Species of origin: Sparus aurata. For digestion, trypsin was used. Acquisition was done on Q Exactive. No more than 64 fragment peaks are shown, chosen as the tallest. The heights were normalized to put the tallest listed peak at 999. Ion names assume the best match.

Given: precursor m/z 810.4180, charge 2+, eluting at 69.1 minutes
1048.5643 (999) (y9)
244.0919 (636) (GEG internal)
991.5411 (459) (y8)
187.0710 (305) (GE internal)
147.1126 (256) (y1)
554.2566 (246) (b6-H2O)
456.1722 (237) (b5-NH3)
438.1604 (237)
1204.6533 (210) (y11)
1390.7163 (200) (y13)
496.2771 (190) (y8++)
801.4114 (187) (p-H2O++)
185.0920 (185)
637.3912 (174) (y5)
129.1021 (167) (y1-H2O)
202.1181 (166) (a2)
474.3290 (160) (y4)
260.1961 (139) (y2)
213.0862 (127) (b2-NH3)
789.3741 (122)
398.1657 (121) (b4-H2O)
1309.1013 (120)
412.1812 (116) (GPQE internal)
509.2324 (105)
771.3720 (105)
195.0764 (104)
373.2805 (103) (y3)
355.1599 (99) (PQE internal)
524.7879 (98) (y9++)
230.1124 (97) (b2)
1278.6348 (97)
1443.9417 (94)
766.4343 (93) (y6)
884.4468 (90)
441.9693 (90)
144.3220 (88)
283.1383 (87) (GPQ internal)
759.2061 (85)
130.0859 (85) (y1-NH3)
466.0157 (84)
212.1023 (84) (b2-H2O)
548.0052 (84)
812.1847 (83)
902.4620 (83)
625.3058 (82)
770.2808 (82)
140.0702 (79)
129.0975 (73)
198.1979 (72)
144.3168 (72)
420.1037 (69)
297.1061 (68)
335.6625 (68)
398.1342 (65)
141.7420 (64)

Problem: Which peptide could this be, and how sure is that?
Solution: QTGEGVGPQEYTLIK (0.99)

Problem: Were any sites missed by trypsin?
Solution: No.

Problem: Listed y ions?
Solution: y1, y2, y3, y4, y5, y6, y8, y9, y11 and y13.

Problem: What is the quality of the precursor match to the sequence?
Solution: theoretical_mz=810.4174; error=+0.7 ppm.